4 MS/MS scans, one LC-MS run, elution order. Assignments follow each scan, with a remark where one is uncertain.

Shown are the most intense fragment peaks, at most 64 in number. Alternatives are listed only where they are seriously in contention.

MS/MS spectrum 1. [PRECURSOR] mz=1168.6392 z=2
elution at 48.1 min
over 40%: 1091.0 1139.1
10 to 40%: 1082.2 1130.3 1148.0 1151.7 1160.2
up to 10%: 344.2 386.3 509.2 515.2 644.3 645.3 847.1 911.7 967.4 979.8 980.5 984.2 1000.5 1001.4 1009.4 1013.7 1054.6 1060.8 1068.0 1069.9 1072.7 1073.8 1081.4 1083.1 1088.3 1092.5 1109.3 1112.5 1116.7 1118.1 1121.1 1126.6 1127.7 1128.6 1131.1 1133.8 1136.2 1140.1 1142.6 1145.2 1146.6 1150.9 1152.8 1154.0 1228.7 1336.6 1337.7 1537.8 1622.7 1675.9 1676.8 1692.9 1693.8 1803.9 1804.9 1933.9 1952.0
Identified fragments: 1151.7 [b8-NH3], 967.4 [y19-H2O++ or y19-NH3++], 644.3 [b3], 1000.5 [y10], 1152.8 [b8-NH3 iso1], 1692.9 [y17], 515.2 [b2], 1675.9 [y17-NH3], 386.3 [b1], 645.3 [b3 iso1], 1001.4 [y10 iso1], 509.2 [y5], 1676.8 [y17-NH3 iso1]
Peptide: (+229.16)-REEAPSLRPAPPPISGGGYR (prob. 0.90)
Mods: a TMT 6/10/11-plex tag on the N-terminus | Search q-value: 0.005 | Source protein: Fibrinogen beta chain (FGB, P02675) | Precursor neutral mass: 2335.264 Da

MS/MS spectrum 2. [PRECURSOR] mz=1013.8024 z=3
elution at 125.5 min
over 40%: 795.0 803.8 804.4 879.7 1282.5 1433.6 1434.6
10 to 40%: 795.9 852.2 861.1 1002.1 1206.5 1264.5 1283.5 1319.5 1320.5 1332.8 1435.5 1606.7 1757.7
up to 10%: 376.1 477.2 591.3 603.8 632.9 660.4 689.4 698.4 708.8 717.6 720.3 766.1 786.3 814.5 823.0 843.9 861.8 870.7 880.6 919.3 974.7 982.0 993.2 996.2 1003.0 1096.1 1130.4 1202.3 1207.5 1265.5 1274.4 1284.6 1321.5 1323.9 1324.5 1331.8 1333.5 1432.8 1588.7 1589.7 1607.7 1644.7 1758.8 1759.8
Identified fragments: 1433.6 [y31++], 879.7 [b20-H2O++], 1002.1 [b24++], 1332.8 [b31++], 1264.5 [y12], 1206.5 [y27-H2O++], 1757.7 [b20-H2O], 1265.5 [y12 iso1], 376.1 [y1], 632.9 [y12++], 1758.8 [b20-H2O iso1]
Peptide: (+42.01)-MADYSTVPPPSSGSAGGGGGGGGGGGVNDAFK(+229.16) (prob. 0.45); something unlisted (prob. 0.55)
Precursor neutral mass: 3038.385 Da

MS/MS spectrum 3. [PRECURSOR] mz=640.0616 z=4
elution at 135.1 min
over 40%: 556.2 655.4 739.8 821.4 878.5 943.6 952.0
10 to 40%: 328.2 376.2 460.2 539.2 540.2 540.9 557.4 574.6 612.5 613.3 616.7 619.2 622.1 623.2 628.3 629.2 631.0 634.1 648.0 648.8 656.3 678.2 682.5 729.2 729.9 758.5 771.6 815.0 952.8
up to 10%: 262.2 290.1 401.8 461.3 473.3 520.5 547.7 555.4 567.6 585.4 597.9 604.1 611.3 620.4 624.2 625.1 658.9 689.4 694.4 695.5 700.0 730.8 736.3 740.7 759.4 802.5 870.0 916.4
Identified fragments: 952.0 [y15++], 556.2 [b3], 739.8 [y12++], 821.4 [y13++], 878.5 [y14++], 655.4 [b4], 616.7 [y10++], 557.4 [b3 iso1], 682.5 [y11++], 656.3 [b4 iso1], 916.4 [b6], 802.5 [b5], 689.4 [y5]
Peptide: (+229.16)-VNIVFNYDMPEDSDTYLHR (prob. 0.90)
Mods: a TMT 6/10/11-plex tag on the N-terminus | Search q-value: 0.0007 | Source protein: ATP-dependent RNA helicase DDX39A (DDX39A, O00148) | Precursor neutral mass: 2556.217 Da

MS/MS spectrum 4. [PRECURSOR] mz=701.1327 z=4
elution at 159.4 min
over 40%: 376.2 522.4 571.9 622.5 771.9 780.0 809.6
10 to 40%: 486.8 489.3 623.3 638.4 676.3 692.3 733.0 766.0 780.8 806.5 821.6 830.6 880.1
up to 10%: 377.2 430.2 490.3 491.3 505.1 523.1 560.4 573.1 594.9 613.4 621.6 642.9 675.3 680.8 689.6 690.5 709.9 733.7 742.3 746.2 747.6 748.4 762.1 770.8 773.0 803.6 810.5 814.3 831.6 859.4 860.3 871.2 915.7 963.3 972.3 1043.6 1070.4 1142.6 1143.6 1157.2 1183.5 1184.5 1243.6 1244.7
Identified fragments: 622.5 [b9++], 780.0 [y13++], 571.9 [b8++], 376.2 [y1], 522.4 [b7++], 830.6 [y14++], 489.3 [y2], 486.8 [b6++], 880.1 [y15++], 821.6 [y14-H2O++], 859.4 [b5], 377.2 [y1 iso1], 972.3 [y17++], 1142.6 [b8], 675.3 [y4], 915.7 [y16++], 560.4 [y3], 490.3 [y2 iso1], 746.2 [b4], 860.3 [b5 iso1], 1143.6 [b8 iso1], 1243.6 [b9], 1244.7 [b9 iso1]
Peptide: (+229.16)-ENC(+57.02)LILAVTPANTDLANSDALK(+229.16) (prob. 0.99)
Mods: a TMT 6/10/11-plex tag on the N-terminus, carbamidomethylation on C3 and a TMT 6/10/11-plex tag on K22 | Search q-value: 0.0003 | Source protein: Dynamin-3 (DNM3, Q9UQ16) | Precursor neutral mass: 2800.502 Da

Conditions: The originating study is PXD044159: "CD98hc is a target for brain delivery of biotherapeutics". This one is from Homo sapiens. Brain capillaries lysed in DDM buffer, sonicated, reduced/alkylated, TCA-precipitated, LysC/trypsin digested, TMT 10-plex labelled, pooled, high-pH reversed-phase fractionated into 8 fractions; LC-MS2/MS3 on Orbitrap Fusion. Cleaved with trypsin. Mass spectrometer: Orbitrap Fusion. Fragmentation method: CID. Fragments were measured at unit resolution, so match them within 0.5 m/z.